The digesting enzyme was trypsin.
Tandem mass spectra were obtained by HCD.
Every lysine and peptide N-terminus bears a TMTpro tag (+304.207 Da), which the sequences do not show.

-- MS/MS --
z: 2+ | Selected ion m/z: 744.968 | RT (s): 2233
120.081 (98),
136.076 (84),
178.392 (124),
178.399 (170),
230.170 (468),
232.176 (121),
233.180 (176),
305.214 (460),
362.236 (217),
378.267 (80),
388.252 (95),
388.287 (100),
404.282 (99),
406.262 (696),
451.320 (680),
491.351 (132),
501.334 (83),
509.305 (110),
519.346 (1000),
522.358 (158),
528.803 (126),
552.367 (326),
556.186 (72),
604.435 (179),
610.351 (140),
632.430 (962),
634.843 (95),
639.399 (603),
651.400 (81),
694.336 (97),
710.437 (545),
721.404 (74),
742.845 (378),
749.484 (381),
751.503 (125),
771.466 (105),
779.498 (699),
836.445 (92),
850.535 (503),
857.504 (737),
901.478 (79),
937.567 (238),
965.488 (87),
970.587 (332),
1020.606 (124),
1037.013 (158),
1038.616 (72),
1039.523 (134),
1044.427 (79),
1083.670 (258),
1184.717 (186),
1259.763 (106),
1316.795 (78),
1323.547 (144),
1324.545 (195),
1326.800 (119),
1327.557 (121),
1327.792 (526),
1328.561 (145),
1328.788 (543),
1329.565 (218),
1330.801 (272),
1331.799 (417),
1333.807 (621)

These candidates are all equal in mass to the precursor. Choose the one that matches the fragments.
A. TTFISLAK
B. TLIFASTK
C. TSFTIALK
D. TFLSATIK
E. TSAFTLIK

B fits best. The counts of b and y ions that match are 5 for A, 14 for B, 4 for C, 4 for D and 4 for E.

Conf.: 0.99
Peak labels: 519.346 b2 | 632.430 b3 | 857.504 y5 | 779.498 b4 | 406.262 b1 | 451.320 y1 | 639.399 y3 | 710.437 y4 | 850.535 b5 | 305.214 intact tag | 970.587 y6 | 552.367 y2 | 1083.670 y7 | 937.567 b6 | 604.435 a3 | 491.351 a2 | 751.503 a4 | 1020.606 b7-H2O | 120.081 imm. F | 501.334 b2-H2O | 378.267 a1 | 1038.616 b7